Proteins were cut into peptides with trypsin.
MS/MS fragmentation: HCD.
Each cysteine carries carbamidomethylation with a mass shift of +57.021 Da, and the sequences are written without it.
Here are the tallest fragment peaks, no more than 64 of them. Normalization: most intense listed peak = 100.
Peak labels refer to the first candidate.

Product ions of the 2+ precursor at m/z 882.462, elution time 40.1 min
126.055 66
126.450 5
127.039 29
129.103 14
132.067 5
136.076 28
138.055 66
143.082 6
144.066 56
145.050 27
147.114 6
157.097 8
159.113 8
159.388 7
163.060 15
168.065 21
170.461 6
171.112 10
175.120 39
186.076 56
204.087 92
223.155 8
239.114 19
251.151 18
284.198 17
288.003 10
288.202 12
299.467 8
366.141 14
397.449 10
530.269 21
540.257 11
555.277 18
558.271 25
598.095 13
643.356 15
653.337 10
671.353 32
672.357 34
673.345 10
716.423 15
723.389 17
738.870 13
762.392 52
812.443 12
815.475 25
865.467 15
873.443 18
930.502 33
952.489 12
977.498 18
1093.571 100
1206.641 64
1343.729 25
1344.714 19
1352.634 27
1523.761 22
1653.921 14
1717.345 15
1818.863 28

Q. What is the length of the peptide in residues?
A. Peptide length = 15 residues.

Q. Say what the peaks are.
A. 175.120 (y1 +R); 815.475 (y7); 930.502 (y8 +D); 1093.571 (y9 +Y); 1206.641 (y10 +L); 1343.729 (y11 +H); 672.357 (y11++); 157.097 (b2 +VG); 558.271 (b5 +YTH); 671.353 (b6 +L); 540.257 (b5-H2O); 653.337 (b6-H2O); 129.103 (a2); 643.356 (a6); 873.443 (prec-H2O++); 136.076 (imm Y)

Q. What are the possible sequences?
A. VGYTHLYDVQQVSVR (0.99)

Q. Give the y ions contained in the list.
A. y1, y7, y8, y9, y10 and y11.